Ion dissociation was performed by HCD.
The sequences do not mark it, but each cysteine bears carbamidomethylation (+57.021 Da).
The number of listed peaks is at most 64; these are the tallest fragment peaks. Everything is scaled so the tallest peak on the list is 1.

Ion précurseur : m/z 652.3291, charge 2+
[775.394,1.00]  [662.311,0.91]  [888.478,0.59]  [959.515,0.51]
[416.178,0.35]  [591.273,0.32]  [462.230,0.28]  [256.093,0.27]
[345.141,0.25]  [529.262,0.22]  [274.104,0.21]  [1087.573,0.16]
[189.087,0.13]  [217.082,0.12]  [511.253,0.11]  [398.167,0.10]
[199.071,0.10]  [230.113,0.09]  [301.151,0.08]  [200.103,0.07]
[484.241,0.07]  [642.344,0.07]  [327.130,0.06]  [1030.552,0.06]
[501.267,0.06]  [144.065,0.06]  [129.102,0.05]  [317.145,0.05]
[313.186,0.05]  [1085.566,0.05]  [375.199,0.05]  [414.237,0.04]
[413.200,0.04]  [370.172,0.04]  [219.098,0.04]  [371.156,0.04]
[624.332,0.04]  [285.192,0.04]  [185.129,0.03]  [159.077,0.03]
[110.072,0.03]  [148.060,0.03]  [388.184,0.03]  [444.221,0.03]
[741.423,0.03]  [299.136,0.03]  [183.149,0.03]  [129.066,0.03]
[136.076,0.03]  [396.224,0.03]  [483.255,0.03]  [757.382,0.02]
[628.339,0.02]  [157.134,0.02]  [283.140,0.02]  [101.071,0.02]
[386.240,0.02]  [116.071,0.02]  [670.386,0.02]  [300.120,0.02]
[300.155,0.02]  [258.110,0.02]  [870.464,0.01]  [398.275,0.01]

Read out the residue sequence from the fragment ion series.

The precursor's neutral mass is 1302.644 Da, given m/z 652.3291 and charge 2+.

y fragments, read from the C-terminus, starting with one water and one proton (19.018):
y1 148.060: +129.042 = E
y2 219.098: +71.038 = A
y3 375.199: +156.101 = R
y4 462.230: +87.031 = S
y5 591.273: +129.043 = E
y6 662.311: +71.038 = A
y7 775.394: +113.083 = L/I
y8 888.478: +113.084 = L/I
y9 959.515: +71.037 = A
y10 1030.552: +71.037 = A
y11 1087.573: +57.021 = G
MH+ exceeds the last y ion by 216.08, corresponding to maybe D + T, or E + S; order not shown

b ladder as read from the N-terminus, with a proton (1.007) as the base:
b2 217.082: +216.075 = maybe D + T, or E + S; order not shown
b3 274.104: +57.022 = G
b4 345.141: +71.037 = A
b5 416.178: +71.037 = A
b6 529.262: +113.084 = L/I
b7 642.344: +113.082 = L/I
b? 1085.566: +443.222 = an open gap
Taking water and the last b ion from MH+ leaves 200.07 = maybe A + E; order not shown

That gives {216.075}GAALLAESRAE; these steps do not settle the rest. I and L are not distinguished.

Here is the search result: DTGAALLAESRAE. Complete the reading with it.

- DT: calculated 216.075, observed 216.075
The whole peptide comes to 1302.642 Da, against 1302.644 measured.

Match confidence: secure
Assigned peaks: y1 148.060, y2 219.098, y3 375.199, y4 462.230, y5 591.273, y6 662.311, y7 775.394, y8 888.478, y9 959.515, y10 1030.552, y11 1087.573, b2 217.082, b3 274.104, b4 345.141, b5 416.178, b6 529.262, b7 642.344, b11 1085.566, y4-H2O 444.221, y7-H2O 757.382, y8-H2O 870.464, b2-H2O 199.071, b3-H2O 256.093, b4-H2O 327.130, b5-H2O 398.167, b6-H2O 511.253, b7-H2O 624.332, a2 189.087, a4 317.145, a5 388.184, a6 501.267, internal GA-CO 101.071, internal GA 129.066, internal AL-CO 157.134, internal TG 159.077, internal AL 185.129, internal GAA 200.103, internal TGA 230.113, internal TGAA 301.151, internal GAAL 313.186